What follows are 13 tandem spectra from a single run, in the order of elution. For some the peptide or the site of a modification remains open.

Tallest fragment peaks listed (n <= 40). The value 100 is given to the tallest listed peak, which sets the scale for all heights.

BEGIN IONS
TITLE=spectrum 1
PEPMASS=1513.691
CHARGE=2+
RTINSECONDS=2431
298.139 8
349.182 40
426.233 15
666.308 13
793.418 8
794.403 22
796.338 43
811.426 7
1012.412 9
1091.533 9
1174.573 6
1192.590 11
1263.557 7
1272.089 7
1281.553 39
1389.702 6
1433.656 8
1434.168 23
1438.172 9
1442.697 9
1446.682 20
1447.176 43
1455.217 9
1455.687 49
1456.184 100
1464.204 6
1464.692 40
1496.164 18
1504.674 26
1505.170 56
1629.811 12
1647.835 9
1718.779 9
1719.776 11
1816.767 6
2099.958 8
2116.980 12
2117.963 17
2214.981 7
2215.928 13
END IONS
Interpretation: QEKPAEKPAETPVATS[Phospho]PTATDSTSGDSSR as its M+1 isotope (confidence 55%)
Peaks accounted for: 1505.170 is precursor-NH3++ isotope | 796.338 is y8+ | 349.182 is y3+ | 1281.553 is y13+ | 1504.674 is precursor-NH3++ | 794.403 is b7-NH3+ | 426.233 is int(EKPA) | 666.308 is b6-NH3+ | 2116.980 is y22-H3PO4+ | 1192.590 is b11-NH3+ | 1719.776 is y18-H3PO4+ isotope | 1012.412 is y10+ | 1091.533 is b10-NH3+ | 1718.779 is y18-H3PO4+ | 298.139 is int(PAE) | 793.418 is b7-H2O+ | 811.426 is b7+ | 1263.557 is y13-H2O+ | 1464.204 is precursor-H3PO4++ | 1816.767 is y18+

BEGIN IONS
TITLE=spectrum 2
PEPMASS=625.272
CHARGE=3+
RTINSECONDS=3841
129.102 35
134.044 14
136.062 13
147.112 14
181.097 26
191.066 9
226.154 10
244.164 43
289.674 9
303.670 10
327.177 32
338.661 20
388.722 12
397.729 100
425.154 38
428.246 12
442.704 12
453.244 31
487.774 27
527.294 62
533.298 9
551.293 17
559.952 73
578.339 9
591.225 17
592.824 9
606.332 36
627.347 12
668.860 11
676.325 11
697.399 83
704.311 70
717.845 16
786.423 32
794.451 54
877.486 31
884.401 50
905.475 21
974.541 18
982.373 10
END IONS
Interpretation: SRT[Phospho]PS[Phospho]LPT[Phospho]PPAREPK (confidence 55%); alternatively S[Phospho]RTPS[Phospho]LPT[Phospho]PPAREPK (confidence 45%)
Peaks accounted for for the leading candidate: 397.729 is y7++ | 697.399 is y6+ | 704.311 is b6-H3PO4+ | 794.451 is y7+ | 244.164 is y2+ | 425.154 is b3+ | 129.102 is y1-H2O+ | 327.177 is b3-H3PO4+ | 877.486 is y8-H3PO4+ | 487.774 is y9-H3PO4++ | 974.541 is y9-H3PO4+ | 591.225 is b5-H3PO4+ | 551.293 is int(PPARE) | 147.112 is y1+ | 388.722 is y7-H2O++ | 226.154 is y2-H2O+ | 982.373 is b8-H3PO4+

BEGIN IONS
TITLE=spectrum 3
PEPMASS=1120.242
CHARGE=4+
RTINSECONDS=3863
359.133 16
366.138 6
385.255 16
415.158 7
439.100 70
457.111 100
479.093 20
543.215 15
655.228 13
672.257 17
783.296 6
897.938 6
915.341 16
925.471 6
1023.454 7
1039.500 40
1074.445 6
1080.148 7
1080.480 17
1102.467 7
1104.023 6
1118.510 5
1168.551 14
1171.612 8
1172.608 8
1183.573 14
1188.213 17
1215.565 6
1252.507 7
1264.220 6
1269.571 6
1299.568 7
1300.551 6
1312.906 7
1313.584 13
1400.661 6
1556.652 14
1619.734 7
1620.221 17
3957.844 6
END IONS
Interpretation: DQGNQEQDPNISN[Deamidated]GEEEEEKEPGEVGTHNDNQEGKTELPR (confidence 65%); alternatively DQGNQEQDPNISNGEEEEEKEPGEVGTHNDNQEGKTELPR as its M+1 isotope (confidence 20%)
Peaks accounted for for the leading candidate: 1039.500 is y19++ | 1620.221 is y29++ | 672.257 is b6+ | 1080.480 is y29+++ | 915.341 is b8+ | 385.255 is y3+ | 543.215 is b5+ | 655.228 is b6-NH3+ | 1172.608 is y10+ isotope | 1171.612 is y10+ | 415.158 is b4+ | 783.296 is b7-NH3+ | 1104.023 is y20++ | 1400.661 is y12+ | 1269.571 is y34+++ | 897.938 is y16++

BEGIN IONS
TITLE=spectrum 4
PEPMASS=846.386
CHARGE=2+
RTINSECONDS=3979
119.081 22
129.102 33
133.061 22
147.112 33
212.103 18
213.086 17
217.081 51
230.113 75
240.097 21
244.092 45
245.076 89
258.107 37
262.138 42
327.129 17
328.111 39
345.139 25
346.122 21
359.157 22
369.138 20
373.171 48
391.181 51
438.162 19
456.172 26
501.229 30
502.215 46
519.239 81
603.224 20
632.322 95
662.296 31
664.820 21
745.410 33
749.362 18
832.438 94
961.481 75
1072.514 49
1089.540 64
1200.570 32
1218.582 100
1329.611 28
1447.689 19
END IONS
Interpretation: DQ[Deamidated]TQEQESLLQEDK (confidence 70%); alternatively DQTQEQESLLQEDK as its M+1 isotope (confidence 20%); alternatively DQTQ[Deamidated]EQESLLQEDK (confidence 5%)
Peaks accounted for for the leading candidate: 1218.582 is y10+ | 632.322 is y5+ | 832.438 is y7+ | 245.076 is b2+ | 519.239 is y4+ | 230.113 is int(TQ) | 961.481 is y8+ | 1089.540 is y9+ | 391.181 is y3+ | 217.081 is a2+ | 1072.514 is y9-NH3+ | 373.171 is y3-H2O+ | 502.215 is y4-NH3+ | 262.138 is y2+ | 328.111 is b3-H2O+ | 258.107 is int(QE) | 745.410 is y6+ | 129.102 is y1-H2O+ | 147.112 is y1+ | 1200.570 is y10-H2O+ | 501.229 is y4-H2O+ | 1329.611 is y11-NH3+ | 456.172 is b4-H2O+ | 345.139 is int(QES) | 359.157 is int(Q[Deamidated]TQ) | 240.097 is int(QE-H2O) | 346.122 is b3+ | 664.820 is y11-H2O++ | 603.224 is b5+ | 1447.689 is y12+ | 212.103 is int(TQ-H2O) | 327.129 is int(QES-H2O)

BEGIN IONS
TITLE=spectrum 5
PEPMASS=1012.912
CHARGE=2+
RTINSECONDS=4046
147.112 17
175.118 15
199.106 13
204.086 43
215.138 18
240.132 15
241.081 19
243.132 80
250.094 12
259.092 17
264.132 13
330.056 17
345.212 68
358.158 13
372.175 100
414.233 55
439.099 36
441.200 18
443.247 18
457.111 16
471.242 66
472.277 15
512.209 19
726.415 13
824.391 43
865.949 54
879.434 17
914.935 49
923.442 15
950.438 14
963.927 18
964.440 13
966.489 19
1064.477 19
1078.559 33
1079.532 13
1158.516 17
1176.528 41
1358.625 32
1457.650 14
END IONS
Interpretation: IEEVLS[Phospho]PEGS[Phospho]PSKS[Phospho]PTK (confidence 95%)
Peaks accounted for: 372.175 is b3+ | 243.132 is b2+ | 345.212 is y3+ | 471.242 is b4+ | 414.233 is y4-H3PO4+ | 824.391 is y7+ | 1176.528 is y11-H3PO4+ | 241.081 is int(EE-H2O) | 512.209 is y4+ | 963.927 is precursor-H3PO4++ | 443.247 is a4+ | 215.138 is a2+ | 147.112 is y1+ | 259.092 is int(EE) | 879.434 is b8-H3PO4+ | 950.438 is y9-H3PO4+ | 726.415 is y7-H3PO4+ | 199.106 is int(PT) | 358.158 is int(EEV)

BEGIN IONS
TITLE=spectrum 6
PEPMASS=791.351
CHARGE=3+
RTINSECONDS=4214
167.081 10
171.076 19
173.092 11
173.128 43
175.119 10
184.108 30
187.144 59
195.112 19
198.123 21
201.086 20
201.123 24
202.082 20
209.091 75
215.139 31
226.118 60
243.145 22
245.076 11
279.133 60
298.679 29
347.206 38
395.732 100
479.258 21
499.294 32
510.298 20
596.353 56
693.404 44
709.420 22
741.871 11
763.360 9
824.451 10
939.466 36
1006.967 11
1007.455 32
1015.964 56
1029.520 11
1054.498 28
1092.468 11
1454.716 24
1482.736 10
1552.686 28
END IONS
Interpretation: NKPGPNIES[Phospho]GNEDDDSSFKIK as its M+1 isotope (confidence 90%)
Peaks accounted for: 226.118 is b2-NH3+ | 1015.964 is y19-H3PO4++ | 939.466 is y8+ | 1007.455 is b19-H3PO4++ | 1054.498 is y9+ | 1552.686 is y14-H3PO4+ | 243.145 is b2+ | 709.420 is y6+ | 479.258 is int(PGPNI) | 824.451 is y7+

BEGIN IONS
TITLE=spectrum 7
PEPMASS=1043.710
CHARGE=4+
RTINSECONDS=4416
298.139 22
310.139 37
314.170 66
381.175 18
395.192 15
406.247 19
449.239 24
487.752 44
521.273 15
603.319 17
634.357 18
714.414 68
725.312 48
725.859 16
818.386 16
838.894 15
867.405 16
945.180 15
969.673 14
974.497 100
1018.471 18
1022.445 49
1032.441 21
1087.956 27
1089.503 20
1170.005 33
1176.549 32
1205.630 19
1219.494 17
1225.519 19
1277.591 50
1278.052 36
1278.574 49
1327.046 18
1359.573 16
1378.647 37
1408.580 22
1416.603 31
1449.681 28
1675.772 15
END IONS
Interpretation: EPAPPN[Deamidated]GSAAEPPAEAGS[Phospho]REENQAGPEATTSDPQDLDMKK as its M+1 isotope (confidence 80%); alternatively EPAPPNGS[Phospho]AAEPPAEAGSREENQAGPEATTSDPQDLDMKK as its M+2 isotope (confidence 5%)
Peaks accounted for for the leading candidate: 974.497 is y8+ | 1277.591 is y11+ | 1022.445 is b11+ | 487.752 is y8++ | 1378.647 is y12+ | 310.139 is int(PPN[Deamidated]) | 1176.549 is y10+ | 1416.603 is b15+ | 1449.681 is y13+ | 298.139 is b3+ | 406.247 is y3+ | 381.175 is int(APPN[Deamidated]) | 634.357 is y5+ | 1675.772 is y15+ | 521.273 is y4+ | 395.192 is b4+

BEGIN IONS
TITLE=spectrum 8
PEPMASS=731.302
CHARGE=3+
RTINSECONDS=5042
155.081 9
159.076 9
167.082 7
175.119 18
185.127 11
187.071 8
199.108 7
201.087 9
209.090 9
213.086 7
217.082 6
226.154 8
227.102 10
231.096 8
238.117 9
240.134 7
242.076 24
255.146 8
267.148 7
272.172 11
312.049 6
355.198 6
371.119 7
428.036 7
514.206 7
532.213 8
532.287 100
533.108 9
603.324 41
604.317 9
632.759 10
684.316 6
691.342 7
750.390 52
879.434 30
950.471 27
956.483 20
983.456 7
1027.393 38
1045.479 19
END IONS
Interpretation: S[Phospho]DGESDSPEKEAEFAPYPR as its M+1 isotope (confidence 50%); alternatively SDGESDS[Phospho]PEKEAEFAPYPR as its M+1 isotope (confidence 40%); alternatively SDGES[Phospho]DSPEKEAEFAPYPR as its M+1 isotope (confidence 5%)
Peaks accounted for for the leading candidate: 532.287 is y4+ | 750.390 is y6+ | 603.324 is y5+ | 879.434 is y7+ | 950.471 is y8+ | 242.076 is b3-H3PO4+ | 175.119 is y1+ | 272.172 is y2+ | 227.102 is int(PE) | 159.076 is int(GE-CO) | 209.090 is int(PE-H2O) | 201.087 is int(EA) | 255.146 is y2-NH3+ | 187.071 is int(GE) | 371.119 is b4-H3PO4+ | 199.108 is int(PE-CO) | 217.082 is int(ES) | 684.316 is int(PEKEAE) | 355.198 is int(PEK)

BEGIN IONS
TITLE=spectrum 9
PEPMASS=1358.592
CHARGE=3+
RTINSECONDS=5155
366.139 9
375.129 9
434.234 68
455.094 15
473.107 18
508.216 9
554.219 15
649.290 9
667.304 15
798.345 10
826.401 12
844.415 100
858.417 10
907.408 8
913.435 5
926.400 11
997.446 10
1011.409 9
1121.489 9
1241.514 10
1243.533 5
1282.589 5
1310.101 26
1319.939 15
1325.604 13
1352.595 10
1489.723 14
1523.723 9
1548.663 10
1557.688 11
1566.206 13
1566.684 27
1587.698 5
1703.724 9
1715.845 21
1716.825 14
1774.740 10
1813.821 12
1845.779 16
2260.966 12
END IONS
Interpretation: EETGHLMQAEDTSHHAAPMSVPEPHAATVS[Phospho]PPTDGTTR as its M+1 isotope (confidence 90%)
Peaks accounted for: 844.415 is y8+ | 434.234 is y4+ | 1715.845 is y17-H3PO4+ | 1845.779 is b17+ | 554.219 is b5+ | 667.304 is b6+ | 1489.723 is y15-H3PO4+ | 1325.604 is precursor-H3PO4+++ | 1566.206 is b30-H3PO4++ | 1813.821 is y17+ | 826.401 is y8-H2O+ | 926.400 is b8+ | 798.345 is b7+ | 997.446 is b9+ | 1352.595 is precursor-NH3+++ | 858.417 is y17-H3PO4++ | 1774.740 is b16+ | 1241.514 is b11+ | 1703.724 is b15+ | 1121.489 is b21-H2O++ | 1011.409 is y9+ | 649.290 is b6-H2O+ | 907.408 is y17++ | 1243.533 is b23++ | 1587.698 is y15+ | 913.435 is y9-H3PO4+

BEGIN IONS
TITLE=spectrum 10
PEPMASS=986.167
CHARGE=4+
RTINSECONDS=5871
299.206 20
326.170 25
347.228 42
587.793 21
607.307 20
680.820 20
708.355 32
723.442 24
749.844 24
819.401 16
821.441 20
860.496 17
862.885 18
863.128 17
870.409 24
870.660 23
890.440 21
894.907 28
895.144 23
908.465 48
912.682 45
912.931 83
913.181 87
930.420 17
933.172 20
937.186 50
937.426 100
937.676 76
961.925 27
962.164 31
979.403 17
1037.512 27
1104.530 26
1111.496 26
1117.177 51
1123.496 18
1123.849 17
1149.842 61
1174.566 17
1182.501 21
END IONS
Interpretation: VAKPDLVHQEAVDKEES[Phospho]YES[Phospho]S[Phospho]GEHESLTMESLK (confidence 30%); alternatively VAKPDLVHQEAVDKEES[Phospho]Y[Phospho]ESS[Phospho]GEHESLTMESLK (confidence 20%); alternatively VAKPDLVHQEAVDKEES[Phospho]Y[Phospho]ES[Phospho]SGEHESLTMESLK (confidence 15%); alternatively VAKPDLVHQEAVDKEESY[Phospho]ES[Phospho]S[Phospho]GEHESLTMESLK (confidence 15%)
Peaks accounted for for the leading candidate: 908.465 is y8+ | 347.228 is y3+ | 708.355 is y6+ | 1037.512 is y9+ | 326.170 is int(PDL) | 723.442 is b7+ | 587.793 is y10++ | 680.820 is y12++ | 299.206 is b3+ | 607.307 is y5+ | 821.441 is y7+ | 860.496 is b8+ | 1174.566 is y10+

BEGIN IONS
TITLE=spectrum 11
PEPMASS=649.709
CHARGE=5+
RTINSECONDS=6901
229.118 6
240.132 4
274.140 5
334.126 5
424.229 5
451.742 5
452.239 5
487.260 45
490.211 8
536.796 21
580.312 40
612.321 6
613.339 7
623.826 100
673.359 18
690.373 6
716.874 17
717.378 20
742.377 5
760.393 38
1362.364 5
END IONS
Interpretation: MAMGVSALTHS[Phospho]PSSSSISSVSSVASSVGGRPSR as its M+1 isotope (confidence 40%); alternatively MAMGVSALTHSPSSS[Phospho]SISSVSSVASSVGGRPSR as its M+1 isotope (confidence 10%); alternatively MAMGVSALTHSPS[Phospho]SSSISSVSSVASSVGGRPSR as its M+1 isotope (confidence 10%); alternatively MAMGVSALTHSPSS[Phospho]SSISSVSSVASSVGGRPSR as its M+1 isotope (confidence 10%)
Peaks accounted for for the leading candidate: 623.826 is y13++ | 487.260 is y10++ | 580.312 is y12++ | 760.393 is y16++ | 536.796 is y11++ | 717.378 is y15++ isotope | 673.359 is y14++ | 716.874 is y15++ | 490.211 is b5+ | 612.321 is y6-NH3+ | 452.239 is y9++ isotope | 451.742 is y9++ | 334.126 is b3+ | 274.140 is int(SSV)

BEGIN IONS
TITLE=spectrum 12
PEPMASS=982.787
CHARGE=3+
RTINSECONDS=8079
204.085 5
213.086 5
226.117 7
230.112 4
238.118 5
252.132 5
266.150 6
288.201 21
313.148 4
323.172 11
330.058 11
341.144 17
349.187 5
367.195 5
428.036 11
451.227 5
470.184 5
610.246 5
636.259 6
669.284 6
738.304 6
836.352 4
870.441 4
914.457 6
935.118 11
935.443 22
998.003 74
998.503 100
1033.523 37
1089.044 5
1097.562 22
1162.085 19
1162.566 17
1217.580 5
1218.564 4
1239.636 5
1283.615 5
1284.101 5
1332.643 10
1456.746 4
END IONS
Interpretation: TT[Phospho]PDQEQAPASGPVWERPWSVEEIR as its M+1 isotope (confidence 70%); alternatively T[Phospho]TPDQEQAPASGPVWERPWSVEEIR as its M+1 isotope (confidence 20%)
Peaks accounted for for the leading candidate: 998.503 is y8-NH3+ | 998.003 is y17++ | 1033.523 is y18++ | 1097.562 is y19++ | 288.201 is y2+ | 1162.085 is y20++ | 341.144 is int(PDQ) | 669.284 is int(PDQEQA) | 451.227 is y7-NH3++ | 1089.044 is y19-NH3++ | 1283.615 is y22++ | 213.086 is int(PD) | 470.184 is int(PDQE) | 1217.580 is y21-NH3++ | 313.148 is int(PASG) | 870.441 is y14++

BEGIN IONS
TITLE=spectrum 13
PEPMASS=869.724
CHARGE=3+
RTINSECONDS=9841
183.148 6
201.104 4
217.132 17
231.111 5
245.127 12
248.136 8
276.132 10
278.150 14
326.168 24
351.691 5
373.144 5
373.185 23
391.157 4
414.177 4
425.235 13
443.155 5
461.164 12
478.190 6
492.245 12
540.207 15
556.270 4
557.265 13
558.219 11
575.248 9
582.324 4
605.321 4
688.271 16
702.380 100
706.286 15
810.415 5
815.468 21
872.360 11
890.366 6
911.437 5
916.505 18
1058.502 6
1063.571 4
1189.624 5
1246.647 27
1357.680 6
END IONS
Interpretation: QFDSPMPSPFQGGS[Phospho]FTLPLDVMK as its M+1 isotope (confidence 75%); alternatively QFDSPMPSPFQ[Deamidated]GGS[Phospho]FTLPLDVMK (confidence 20%)
Peaks accounted for for the leading candidate: 702.380 is y6+ | 1246.647 is y12-H3PO4+ | 326.168 is int(PLD) | 373.185 is int(PFQ) | 815.468 is y7+ | 916.505 is y8+ | 217.132 is int(PF-CO) | 688.271 is b6-H2O+ | 706.286 is b6+ | 278.150 is y2+ | 557.265 is int(PSPFQ) | 425.235 is int(PLDV) | 492.245 is y4+ | 461.164 is b4-NH3+ | 245.127 is int(PF) | 872.360 is b8-H2O+ | 558.219 is b5-NH3+ | 276.132 is b2+ | 575.248 is b5+ | 248.136 is a2+ | 890.366 is b8+ | 478.190 is b4+ | 1189.624 is y11-H3PO4+ | 351.691 is y6++ | 373.144 is b3-H2O+ | 605.321 is y5+ | 391.157 is b3+ | 1063.571 is y9+

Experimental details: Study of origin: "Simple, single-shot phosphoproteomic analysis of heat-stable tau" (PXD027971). Organisms in this study: Macaca mulatta and Rattus norvegicus. Experimental condition: material: dorsolateral prefrontal cortex; time: 7 years of age; age group: young; extract: heat-stable fraction, TiO2 phosphopeptide enrichment. The sample was digested using trypsin. MS used: Q Exactive.